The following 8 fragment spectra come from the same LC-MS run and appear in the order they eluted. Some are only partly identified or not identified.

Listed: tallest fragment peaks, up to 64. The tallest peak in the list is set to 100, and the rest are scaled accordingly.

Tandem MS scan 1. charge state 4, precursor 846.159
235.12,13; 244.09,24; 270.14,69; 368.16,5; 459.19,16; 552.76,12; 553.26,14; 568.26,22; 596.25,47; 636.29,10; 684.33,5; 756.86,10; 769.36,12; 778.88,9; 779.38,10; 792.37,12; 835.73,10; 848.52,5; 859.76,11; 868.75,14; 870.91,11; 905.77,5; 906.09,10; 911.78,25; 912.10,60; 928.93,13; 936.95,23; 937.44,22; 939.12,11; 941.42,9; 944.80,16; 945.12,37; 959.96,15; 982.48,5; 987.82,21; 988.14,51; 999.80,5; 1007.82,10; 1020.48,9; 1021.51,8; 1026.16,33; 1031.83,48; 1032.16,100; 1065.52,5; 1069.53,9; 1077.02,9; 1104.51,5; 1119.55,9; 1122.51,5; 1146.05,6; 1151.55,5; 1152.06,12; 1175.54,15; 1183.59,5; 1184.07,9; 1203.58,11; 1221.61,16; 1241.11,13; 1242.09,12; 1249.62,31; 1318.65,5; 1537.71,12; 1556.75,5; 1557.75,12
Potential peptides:
1. TSVPMTEHPVTQTVPTHPHQPHHTNVEVEN picked at isotope +1	0.90
Molecular formula: C145H222N44O48S | Backbone bonds with an ion: 9 of 29 | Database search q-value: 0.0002 | Species: Nematostella vectensis | Precursor neutral mass: 3380.607 Da (M+1 peak) | Stretches of unproven order: T1-V3, P4-H8, P9-V10, T11-V14, P15-H17, P18-Q20, T24-N30
Matched peaks:
235.12,13 = none; 244.09,24 = y2-H2O; 270.14,69 = b3-H2O; 368.16,5 = internal TEH; 459.19,16 = internal PMTE; 552.76,12 = none; 553.26,14 = none; 568.26,22 = none; 596.25,47 = internal PMTEH; 636.29,10 = none; 684.33,5 = none; 756.86,10 = none; 769.36,12 = y13^2; 778.88,9 = none; 779.38,10 = none; 792.37,12 = none; 835.73,10 = none; 848.52,5 = none; 859.76,11 = b23^3; 868.75,14 = none; 870.91,11 = none; 905.77,5 = none; 906.09,10 = none; 911.78,25 = none; 912.10,60 = none; 928.93,13 = none; 936.95,23 = y16^2; 937.44,22 = none; 939.12,11 = none; 941.42,9 = y8; 944.80,16 = none; 945.12,37 = none; 959.96,15 = none; 982.48,5 = none; 987.82,21 = none; 988.14,51 = none; 999.80,5 = none; 1007.82,10 = none; 1020.48,9 = none; 1021.51,8 = none; 1026.16,33 = none; 1031.83,48 = y27^3; 1032.16,100 = y27^3 M+1; 1065.52,5 = none; 1069.53,9 = none; 1077.02,9 = none; 1104.51,5 = none; 1119.55,9 = none; 1122.51,5 = none; 1146.05,6 = none; 1151.55,5 = y20^2; 1152.06,12 = b21^2; 1175.54,15 = y10; 1183.59,5 = none; 1184.07,9 = none; 1203.58,11 = none; 1221.61,16 = none; 1241.11,13 = y22-NH3^2; 1242.09,12 = none; 1249.62,31 = y22^2; 1318.65,5 = none; 1537.71,12 = y13; 1556.75,5 = none; 1557.75,12 = none

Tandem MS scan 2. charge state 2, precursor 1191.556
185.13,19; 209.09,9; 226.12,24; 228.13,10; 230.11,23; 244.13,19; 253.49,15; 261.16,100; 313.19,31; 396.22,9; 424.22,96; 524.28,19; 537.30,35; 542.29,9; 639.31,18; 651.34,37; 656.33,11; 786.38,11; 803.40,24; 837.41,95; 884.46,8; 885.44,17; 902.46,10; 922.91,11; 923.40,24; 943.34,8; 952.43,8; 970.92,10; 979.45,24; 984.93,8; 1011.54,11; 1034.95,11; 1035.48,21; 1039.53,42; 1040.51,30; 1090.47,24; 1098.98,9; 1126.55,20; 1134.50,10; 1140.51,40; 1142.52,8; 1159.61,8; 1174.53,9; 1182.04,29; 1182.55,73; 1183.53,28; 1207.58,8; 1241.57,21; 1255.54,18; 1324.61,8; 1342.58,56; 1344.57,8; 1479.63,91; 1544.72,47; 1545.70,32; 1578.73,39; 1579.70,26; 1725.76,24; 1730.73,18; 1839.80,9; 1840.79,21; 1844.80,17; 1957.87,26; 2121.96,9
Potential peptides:
1. LAQTQNFVHSDTSDGENLYNK picked at isotope +1	0.99
Molecular formula: C101H153N29O38 | Backbone bonds with an ion: 16 of 20 | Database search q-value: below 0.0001 | Species: Nematostella vectensis | Precursor neutral mass: 2381.097 Da (M+1 peak) | Stretches of unproven order: T4-Q5, T12-S13, G15-E16, N20-K21
Matched peaks:
185.13,19 = b2; 209.09,9 = none; 226.12,24 = none; 228.13,10 = internal NL; 230.11,23 = internal QT; 244.13,19 = y2-NH3; 253.49,15 = none; 261.16,100 = y2; 313.19,31 = b3; 396.22,9 = b4-H2O; 424.22,96 = y3; 524.28,19 = b5-H2O; 537.30,35 = y4; 542.29,9 = b5; 639.31,18 = b6-NH3; 651.34,37 = y5; 656.33,11 = b6; 786.38,11 = b7-NH3; 803.40,24 = b7; 837.41,95 = y7; 884.46,8 = b8-H2O; 885.44,17 = b8-NH3; 902.46,10 = b8; 922.91,11 = b17^2; 923.40,24 = b17^2 M+1; 943.34,8 = none; 952.43,8 = y8; 970.92,10 = b18-NH3^2; 979.45,24 = b18^2; 984.93,8 = none; 1011.54,11 = a9; 1034.95,11 = y18^2; 1035.48,21 = none; 1039.53,42 = b9; 1040.51,30 = none; 1090.47,24 = y19-NH3^2; 1098.98,9 = y19^2; 1126.55,20 = b10; 1134.50,10 = y20^2; 1140.51,40 = y10; 1142.52,8 = none; 1159.61,8 = none; 1174.53,9 = none; 1182.04,29 = p-H2O^2; 1182.55,73 = p-NH3^2; 1183.53,28 = none; 1207.58,8 = none; 1241.57,21 = b11; 1255.54,18 = y11; 1324.61,8 = b12-H2O; 1342.58,56 = y12; 1344.57,8 = none; 1479.63,91 = y13; 1544.72,47 = b14; 1545.70,32 = none; 1578.73,39 = none; 1579.70,26 = none; 1725.76,24 = y15; 1730.73,18 = b16; 1839.80,9 = y16; 1840.79,21 = y16 M+1; 1844.80,17 = b17; 1957.87,26 = b18; 2121.96,9 = none

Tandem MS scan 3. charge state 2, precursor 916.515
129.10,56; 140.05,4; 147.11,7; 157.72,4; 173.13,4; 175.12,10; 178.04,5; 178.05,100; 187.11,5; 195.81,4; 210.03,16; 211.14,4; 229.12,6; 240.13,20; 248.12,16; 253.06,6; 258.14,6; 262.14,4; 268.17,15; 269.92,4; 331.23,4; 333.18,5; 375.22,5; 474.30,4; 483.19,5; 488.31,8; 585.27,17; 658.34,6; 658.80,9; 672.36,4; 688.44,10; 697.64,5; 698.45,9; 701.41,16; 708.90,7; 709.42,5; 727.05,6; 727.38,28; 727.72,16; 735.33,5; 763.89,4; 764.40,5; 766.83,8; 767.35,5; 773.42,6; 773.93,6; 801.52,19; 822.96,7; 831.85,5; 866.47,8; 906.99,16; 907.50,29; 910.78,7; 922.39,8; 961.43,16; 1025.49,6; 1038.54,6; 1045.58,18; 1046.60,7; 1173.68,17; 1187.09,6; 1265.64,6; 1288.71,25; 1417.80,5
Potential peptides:
1. VSVEKDKEDITISLVR picked at isotope +1	0.99
Molecular formula: C79H139N21O28 | Backbone bonds with an ion: 11 of 15 | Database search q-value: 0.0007 | Species: Nematostella vectensis | Precursor neutral mass: 1831.015 Da (M+1 peak) | Stretches of unproven order: E8-D9, T11-I12, S13-V15
Matched peaks:
129.10,56 = none; 140.05,4 = none; 147.11,7 = none; 157.72,4 = none; 173.13,4 = none; 175.12,10 = y1; 178.04,5 = none; 178.05,100 = none; 187.11,5 = b2; 195.81,4 = none; 210.03,16 = none; 211.14,4 = none; 229.12,6 = none; 240.13,20 = none; 248.12,16 = none; 253.06,6 = none; 258.14,6 = none; 262.14,4 = none; 268.17,15 = b3-H2O; 269.92,4 = none; 331.23,4 = none; 333.18,5 = none; 375.22,5 = none; 474.30,4 = y4; 483.19,5 = none; 488.31,8 = none; 585.27,17 = none; 658.34,6 = b6; 658.80,9 = none; 672.36,4 = none; 688.44,10 = y6; 697.64,5 = none; 698.45,9 = none; 701.41,16 = none; 708.90,7 = y12^2; 709.42,5 = none; 727.05,6 = none; 727.38,28 = none; 727.72,16 = none; 735.33,5 = none; 763.89,4 = none; 764.40,5 = none; 766.83,8 = none; 767.35,5 = none; 773.42,6 = y13^2; 773.93,6 = y13^2 M+1; 801.52,19 = y7; 822.96,7 = y14^2; 831.85,5 = none; 866.47,8 = y15^2; 906.99,16 = p-H2O^2; 907.50,29 = p-NH3^2; 910.78,7 = none; 922.39,8 = none; 961.43,16 = none; 1025.49,6 = none; 1038.54,6 = none; 1045.58,18 = y9; 1046.60,7 = none; 1173.68,17 = y10; 1187.09,6 = none; 1265.64,6 = none; 1288.71,25 = y11; 1417.80,5 = none

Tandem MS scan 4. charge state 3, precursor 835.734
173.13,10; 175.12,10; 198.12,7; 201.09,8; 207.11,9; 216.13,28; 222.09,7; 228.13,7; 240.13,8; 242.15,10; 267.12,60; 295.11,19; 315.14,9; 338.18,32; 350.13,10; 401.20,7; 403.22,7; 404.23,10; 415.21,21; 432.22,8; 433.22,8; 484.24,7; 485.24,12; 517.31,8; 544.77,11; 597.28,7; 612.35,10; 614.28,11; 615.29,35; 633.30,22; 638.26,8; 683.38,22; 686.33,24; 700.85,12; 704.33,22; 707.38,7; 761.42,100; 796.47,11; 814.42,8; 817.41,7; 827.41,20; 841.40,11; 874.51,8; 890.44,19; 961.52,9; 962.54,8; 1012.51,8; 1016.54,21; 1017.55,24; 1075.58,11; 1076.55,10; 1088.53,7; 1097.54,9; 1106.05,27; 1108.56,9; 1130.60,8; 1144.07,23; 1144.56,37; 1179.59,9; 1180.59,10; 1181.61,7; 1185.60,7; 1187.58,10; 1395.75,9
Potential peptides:
1. MYADENAHLSELNGYIAEAHKK picked at isotope +1	0.85
2. anything else	0.15
Molecular formula: C109H166N30O36S | Backbone bonds with an ion: 7 of 21 | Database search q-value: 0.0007 | Species: Nematostella vectensis | Precursor neutral mass: 2504.180 Da (M+1 peak) | Stretches of unproven order: M1-Y2, A3-D4, E5-L12, G14-Y15, E18-K22
Matched peaks:
173.13,10 = none; 175.12,10 = none; 198.12,7 = y3-NH3^2; 201.09,8 = none; 207.11,9 = none; 216.13,28 = none; 222.09,7 = none; 228.13,7 = none; 240.13,8 = none; 242.15,10 = none; 267.12,60 = a2; 295.11,19 = b2; 315.14,9 = none; 338.18,32 = none; 350.13,10 = none; 401.20,7 = none; 403.22,7 = none; 404.23,10 = none; 415.21,21 = none; 432.22,8 = none; 433.22,8 = none; 484.24,7 = none; 485.24,12 = none; 517.31,8 = none; 544.77,11 = none; 597.28,7 = none; 612.35,10 = y5; 614.28,11 = none; 615.29,35 = none; 633.30,22 = none; 638.26,8 = none; 683.38,22 = y6; 686.33,24 = none; 700.85,12 = none; 704.33,22 = none; 707.38,7 = none; 761.42,100 = none; 796.47,11 = y7; 814.42,8 = none; 817.41,7 = none; 827.41,20 = none; 841.40,11 = none; 874.51,8 = none; 890.44,19 = none; 961.52,9 = none; 962.54,8 = none; 1012.51,8 = y18^2; 1016.54,21 = y9; 1017.55,24 = y9 M+1; 1075.58,11 = none; 1076.55,10 = none; 1088.53,7 = none; 1097.54,9 = none; 1106.05,27 = none; 1108.56,9 = none; 1130.60,8 = y10; 1144.07,23 = none; 1144.56,37 = none; 1179.59,9 = none; 1180.59,10 = none; 1181.61,7 = none; 1185.60,7 = none; 1187.58,10 = none; 1395.75,9 = none

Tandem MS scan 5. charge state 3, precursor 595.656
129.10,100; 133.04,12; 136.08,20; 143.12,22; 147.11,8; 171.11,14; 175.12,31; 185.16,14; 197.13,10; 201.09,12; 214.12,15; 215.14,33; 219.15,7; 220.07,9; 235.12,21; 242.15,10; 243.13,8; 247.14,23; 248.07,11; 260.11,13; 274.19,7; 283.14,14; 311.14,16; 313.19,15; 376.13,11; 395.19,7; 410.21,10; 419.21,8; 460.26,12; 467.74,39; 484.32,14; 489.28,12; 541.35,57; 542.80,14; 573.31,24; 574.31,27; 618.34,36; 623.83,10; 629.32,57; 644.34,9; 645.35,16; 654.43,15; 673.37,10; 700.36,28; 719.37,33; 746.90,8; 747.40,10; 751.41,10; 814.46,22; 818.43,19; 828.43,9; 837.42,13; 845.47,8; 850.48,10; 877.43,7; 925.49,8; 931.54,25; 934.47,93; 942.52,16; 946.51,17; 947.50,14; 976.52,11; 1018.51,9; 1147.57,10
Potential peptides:
1. KYFVVNVPHAPEIDR picked at isotope +1	0.99
Molecular formula: C83H126N22O22 | Backbone bonds with an ion: 11 of 14 | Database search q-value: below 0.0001 | Precursor neutral mass: 1783.946 Da (M+1 peak) | Stretches of unproven order: P11-D14
Matched peaks:
129.10,100 = none; 133.04,12 = none; 136.08,20 = immonium Y; 143.12,22 = none; 147.11,8 = none; 171.11,14 = none; 175.12,31 = y1; 185.16,14 = none; 197.13,10 = none; 201.09,12 = none; 214.12,15 = none; 215.14,33 = none; 219.15,7 = none; 220.07,9 = none; 235.12,21 = none; 242.15,10 = none; 243.13,8 = none; 247.14,23 = none; 248.07,11 = none; 260.11,13 = none; 274.19,7 = none; 283.14,14 = none; 311.14,16 = none; 313.19,15 = internal VVN; 376.13,11 = none; 395.19,7 = none; 410.21,10 = y7-H2O^2; 419.21,8 = y7^2; 460.26,12 = internal FVVN; 467.74,39 = y8^2; 484.32,14 = none; 489.28,12 = none; 541.35,57 = none; 542.80,14 = b9^2; 573.31,24 = none; 574.31,27 = none; 618.34,36 = none; 623.83,10 = y11^2; 629.32,57 = y5; 644.34,9 = none; 645.35,16 = none; 654.43,15 = none; 673.37,10 = y12^2; 700.36,28 = y6; 719.37,33 = none; 746.90,8 = y13^2; 747.40,10 = y13^2 M+1; 751.41,10 = b6; 814.46,22 = none; 818.43,19 = none; 828.43,9 = y14^2; 837.42,13 = y7; 845.47,8 = none; 850.48,10 = b7; 877.43,7 = none; 925.49,8 = none; 931.54,25 = none; 934.47,93 = y8; 942.52,16 = none; 946.51,17 = none; 947.50,14 = none; 976.52,11 = none; 1018.51,9 = none; 1147.57,10 = y10

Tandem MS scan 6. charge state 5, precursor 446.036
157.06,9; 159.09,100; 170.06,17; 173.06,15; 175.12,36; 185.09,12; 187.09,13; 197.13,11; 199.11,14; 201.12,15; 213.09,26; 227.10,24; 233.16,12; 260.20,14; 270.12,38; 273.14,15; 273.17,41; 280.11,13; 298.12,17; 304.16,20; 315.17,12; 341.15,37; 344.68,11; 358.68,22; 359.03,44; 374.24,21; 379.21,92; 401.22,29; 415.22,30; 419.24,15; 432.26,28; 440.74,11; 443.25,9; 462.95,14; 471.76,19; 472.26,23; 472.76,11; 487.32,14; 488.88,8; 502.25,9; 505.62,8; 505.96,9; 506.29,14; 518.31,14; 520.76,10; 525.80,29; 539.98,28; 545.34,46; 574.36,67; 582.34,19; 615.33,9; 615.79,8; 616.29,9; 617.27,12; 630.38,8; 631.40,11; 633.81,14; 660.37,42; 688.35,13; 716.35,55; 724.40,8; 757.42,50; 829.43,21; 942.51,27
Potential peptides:
1. VDIHNHILPENWPDLKER picked at isotope +1	0.98
Molecular formula: C100H153N29O29 | Backbone bonds with an ion: 9 of 17 | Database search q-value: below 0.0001 | Species: Nematostella vectensis | Precursor neutral mass: 2225.144 Da (M+1 peak) | Stretches of unproven order: V1-H6, P9-W12
Matched peaks:
157.06,9 = none; 159.09,100 = immonium W; 170.06,17 = none; 173.06,15 = none; 175.12,36 = y1; 185.09,12 = internal PD-CO; 187.09,13 = none; 197.13,11 = none; 199.11,14 = internal PE-CO; 201.12,15 = none; 213.09,26 = internal PD; 227.10,24 = internal PE; 233.16,12 = none; 260.20,14 = none; 270.12,38 = none; 273.14,15 = none; 273.17,41 = y4^2; 280.11,13 = none; 298.12,17 = none; 304.16,20 = y2; 315.17,12 = none; 341.15,37 = internal PEN; 344.68,11 = none; 358.68,22 = b6^2; 359.03,44 = none; 374.24,21 = none; 379.21,92 = y6^2; 401.22,29 = none; 415.22,30 = b7^2; 419.24,15 = none; 432.26,28 = y3; 440.74,11 = none; 443.25,9 = none; 462.95,14 = none; 471.76,19 = b8^2; 472.26,23 = b8^2 M+1; 472.76,11 = none; 487.32,14 = none; 488.88,8 = none; 502.25,9 = internal IHNH; 505.62,8 = none; 505.96,9 = none; 506.29,14 = none; 518.31,14 = none; 520.76,10 = y8-NH3^2; 525.80,29 = none; 539.98,28 = none; 545.34,46 = y4; 574.36,67 = none; 582.34,19 = none; 615.33,9 = none; 615.79,8 = none; 616.29,9 = none; 617.27,12 = none; 630.38,8 = none; 631.40,11 = none; 633.81,14 = y10-NH3^2; 660.37,42 = y5; 688.35,13 = a6; 716.35,55 = b6; 724.40,8 = none; 757.42,50 = y6; 829.43,21 = b7; 942.51,27 = b8

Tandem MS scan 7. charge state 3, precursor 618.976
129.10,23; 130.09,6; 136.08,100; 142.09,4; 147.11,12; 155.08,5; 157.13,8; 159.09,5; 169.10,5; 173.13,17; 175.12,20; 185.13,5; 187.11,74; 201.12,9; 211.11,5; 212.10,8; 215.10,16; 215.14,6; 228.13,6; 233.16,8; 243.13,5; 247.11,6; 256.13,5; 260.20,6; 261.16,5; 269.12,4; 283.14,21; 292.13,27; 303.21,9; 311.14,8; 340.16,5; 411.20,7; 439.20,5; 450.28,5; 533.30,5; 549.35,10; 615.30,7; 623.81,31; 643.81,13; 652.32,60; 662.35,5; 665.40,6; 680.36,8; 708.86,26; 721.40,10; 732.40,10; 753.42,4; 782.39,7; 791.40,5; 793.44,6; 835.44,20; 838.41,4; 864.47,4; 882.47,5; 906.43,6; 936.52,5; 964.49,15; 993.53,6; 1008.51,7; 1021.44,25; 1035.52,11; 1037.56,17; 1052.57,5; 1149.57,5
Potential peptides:
1. (cam)-AYFLGPNAENGDVFKR	0.65
2. anything else	0.35
Precursor neutral mass: 1853.906 Da
Matched peaks:
129.10,23 = none; 130.09,6 = none; 136.08,100 = immonium Y; 142.09,4 = none; 147.11,12 = none; 155.08,5 = internal GP; 157.13,8 = none; 159.09,5 = none; 169.10,5 = none; 173.13,17 = none; 175.12,20 = y1; 185.13,5 = none; 187.11,74 = internal DV-CO; 201.12,9 = none; 211.11,5 = none; 212.10,8 = internal PN; 215.10,16 = internal DV; 215.14,6 = none; 228.13,6 = none; 233.16,8 = internal FL-CO; 243.13,5 = none; 247.11,6 = none; 256.13,5 = none; 260.20,6 = none; 261.16,5 = internal FL; 269.12,4 = internal GPN; 283.14,21 = internal YF-CO; 292.13,27 = b2; 303.21,9 = y2; 311.14,8 = internal YF; 340.16,5 = internal GPNA; 411.20,7 = a3; 439.20,5 = b3; 450.28,5 = y3; 533.30,5 = none; 549.35,10 = y4; 615.30,7 = y11-NH3^2; 623.81,31 = y11^2; 643.81,13 = y12-NH3^2; 652.32,60 = y12^2; 662.35,5 = none; 665.40,6 = none; 680.36,8 = none; 708.86,26 = y13^2; 721.40,10 = y6; 732.40,10 = none; 753.42,4 = none; 782.39,7 = y14^2; 791.40,5 = none; 793.44,6 = none; 835.44,20 = y7; 838.41,4 = none; 864.47,4 = none; 882.47,5 = none; 906.43,6 = none; 936.52,5 = none; 964.49,15 = y8; 993.53,6 = none; 1008.51,7 = none; 1021.44,25 = none; 1035.52,11 = y9; 1037.56,17 = none; 1052.57,5 = none; 1149.57,5 = y10

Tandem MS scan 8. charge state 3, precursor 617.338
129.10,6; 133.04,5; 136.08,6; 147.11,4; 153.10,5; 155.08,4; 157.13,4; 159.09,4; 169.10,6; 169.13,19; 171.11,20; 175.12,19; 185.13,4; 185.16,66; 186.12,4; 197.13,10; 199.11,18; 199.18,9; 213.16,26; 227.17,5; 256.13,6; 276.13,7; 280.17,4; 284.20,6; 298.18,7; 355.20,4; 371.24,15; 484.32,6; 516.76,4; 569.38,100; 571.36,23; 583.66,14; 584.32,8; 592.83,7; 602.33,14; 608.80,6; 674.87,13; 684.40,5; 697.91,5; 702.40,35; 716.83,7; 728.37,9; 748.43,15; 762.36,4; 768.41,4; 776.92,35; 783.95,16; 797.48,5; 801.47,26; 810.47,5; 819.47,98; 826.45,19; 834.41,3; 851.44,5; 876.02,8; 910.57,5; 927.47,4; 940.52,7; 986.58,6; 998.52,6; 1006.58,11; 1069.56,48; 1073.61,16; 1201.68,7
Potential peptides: unassigned
Precursor neutral mass: 1848.992 Da

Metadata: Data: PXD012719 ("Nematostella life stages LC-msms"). Species sampled: Nematostella vectensis. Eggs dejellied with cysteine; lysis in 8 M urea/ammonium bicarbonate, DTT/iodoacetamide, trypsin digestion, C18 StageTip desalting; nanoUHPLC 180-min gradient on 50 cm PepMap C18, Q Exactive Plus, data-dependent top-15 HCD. Protease used: trypsin. Fragmentation was done with HCD.